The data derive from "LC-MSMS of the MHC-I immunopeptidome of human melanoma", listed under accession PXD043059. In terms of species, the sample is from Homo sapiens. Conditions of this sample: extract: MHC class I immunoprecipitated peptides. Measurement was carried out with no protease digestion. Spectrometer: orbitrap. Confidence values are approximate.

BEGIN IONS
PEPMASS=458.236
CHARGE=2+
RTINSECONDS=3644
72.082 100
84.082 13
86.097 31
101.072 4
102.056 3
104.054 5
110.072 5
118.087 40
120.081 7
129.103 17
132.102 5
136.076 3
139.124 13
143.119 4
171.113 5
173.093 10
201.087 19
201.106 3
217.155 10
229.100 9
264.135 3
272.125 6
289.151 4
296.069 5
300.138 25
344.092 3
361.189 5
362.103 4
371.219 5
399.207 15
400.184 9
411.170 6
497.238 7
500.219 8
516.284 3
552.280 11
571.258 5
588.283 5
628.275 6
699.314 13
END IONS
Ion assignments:
y1	118.09
y2	217.16
y5	516.28
b2	201.09
b3	272.13
b4	400.18
b5	497.24
b6	628.28
b7	699.31
a2	173.09
internal-AV-CO	143.12
internal-AV	171.11
internal-PM-CO	201.11
internal-PM	229.10
internal-PMA	300.14
internal-PMAV	399.21
imm. V	72.08
imm. Q	101.07
imm. E	102.06
imm. M	104.05
Sequence: AEAQPMAVV
Confidence in the match: very strong, 99%
Molecular formula: C39H66N10O13S | Matched intensity: 65% | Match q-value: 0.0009 | Source protein: Protein PML (PML, P29590) | Position in protein: 435-443 | Organism: Homo sapiens | Residues whose order the peaks leave open: A1-E2